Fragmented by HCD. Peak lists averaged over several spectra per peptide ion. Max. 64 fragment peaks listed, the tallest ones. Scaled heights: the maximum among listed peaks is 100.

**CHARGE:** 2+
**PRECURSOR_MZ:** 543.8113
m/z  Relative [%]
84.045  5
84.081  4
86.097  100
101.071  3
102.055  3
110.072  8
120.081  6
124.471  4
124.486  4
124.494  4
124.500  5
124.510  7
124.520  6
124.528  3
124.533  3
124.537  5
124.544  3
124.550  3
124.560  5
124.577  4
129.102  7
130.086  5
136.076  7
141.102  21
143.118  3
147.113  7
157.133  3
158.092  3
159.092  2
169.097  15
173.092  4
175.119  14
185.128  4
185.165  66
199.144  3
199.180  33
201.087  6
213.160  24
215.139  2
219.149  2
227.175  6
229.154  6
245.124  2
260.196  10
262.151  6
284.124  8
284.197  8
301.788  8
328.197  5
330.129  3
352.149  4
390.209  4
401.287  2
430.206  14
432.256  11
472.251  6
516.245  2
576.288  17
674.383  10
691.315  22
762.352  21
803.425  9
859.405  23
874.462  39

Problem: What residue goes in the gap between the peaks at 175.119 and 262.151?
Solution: The match is serine (S): gap 87.032, residue mass 87.032.

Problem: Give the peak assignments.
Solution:
* 175.119 = y1 +R
* 262.151 = y2 +S
* 432.256 = y4 +GI
* 674.383 = y6 +EL
* 803.425 = y7 +E
* 874.462 = y8 +A
* 213.160 = b2 +VI
* 284.197 = b3 +A
* 158.092 = y1-NH3
* 245.124 = y2-NH3
* 185.165 = a2
* 157.133 = IA-CO internal
* 173.092 = AE-CO internal
* 185.128 = IA internal
* 201.087 = AE internal
* 330.129 = AEE internal
* 84.045 = Imm-E-H2O
* 86.097 = Imm-L/I
* 102.055 = Imm-E

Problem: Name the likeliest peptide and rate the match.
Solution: VIAEELGISR - 99%

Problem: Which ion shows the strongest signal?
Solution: Ion Imm-L/I is the peak at m/z 86.097: the immonium ion of leucine or isoleucine.

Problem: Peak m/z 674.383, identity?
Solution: Assignment for m/z 674.383: y6, i.e. the last 6 residues (ELGISR), charge 1+.

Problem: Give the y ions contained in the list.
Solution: y1, y2, y4, y6, y7 and y8.